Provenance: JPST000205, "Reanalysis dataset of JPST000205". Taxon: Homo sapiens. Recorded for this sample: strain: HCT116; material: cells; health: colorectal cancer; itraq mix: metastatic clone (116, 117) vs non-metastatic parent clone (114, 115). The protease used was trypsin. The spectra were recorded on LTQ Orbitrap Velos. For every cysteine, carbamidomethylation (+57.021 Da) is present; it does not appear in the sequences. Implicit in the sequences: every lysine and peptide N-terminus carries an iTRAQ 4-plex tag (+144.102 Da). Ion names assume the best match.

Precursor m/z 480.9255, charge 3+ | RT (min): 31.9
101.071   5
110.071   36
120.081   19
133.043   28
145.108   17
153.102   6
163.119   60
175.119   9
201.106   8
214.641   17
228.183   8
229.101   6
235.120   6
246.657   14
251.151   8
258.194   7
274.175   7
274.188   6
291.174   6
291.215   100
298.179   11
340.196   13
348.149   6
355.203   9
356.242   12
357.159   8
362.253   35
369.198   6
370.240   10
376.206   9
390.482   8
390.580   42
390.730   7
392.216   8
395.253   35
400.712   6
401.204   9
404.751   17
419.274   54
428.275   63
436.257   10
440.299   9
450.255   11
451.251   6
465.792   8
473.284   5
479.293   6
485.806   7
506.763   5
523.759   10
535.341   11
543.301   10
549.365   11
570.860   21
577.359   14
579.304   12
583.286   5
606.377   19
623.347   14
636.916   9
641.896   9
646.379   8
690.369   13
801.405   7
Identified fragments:
101.071 → immonium Q
110.071 → immonium H
120.081 → immonium F
214.641 → y2++
246.657 → b3++
258.194 → b1
274.188 → y1-NH3
291.215 → y1
357.159 → internal PMQ
376.206 → b5++
395.253 → b2
400.712 → y5-H2O++
401.204 → y5-NH3++
428.275 → y2
523.759 → y7++
543.301 → y3
583.286 → y8-H2O++
623.347 → b4
690.369 → y4
801.405 → y5-NH3
Peptide: LHPMQFDHK, 99%
PTMs: only the fixed ones
Theoretical neutral mass: 1439.7587 Da
Matched intensity: 40%
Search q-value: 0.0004
Protein: Mediator of RNA polymerase II transcription subunit 7 (MED7, O43513)
Location: 67-75
Organism: Homo sapiens
Precursor neutral mass: 1439.755 Da
Stretches of unproven order: none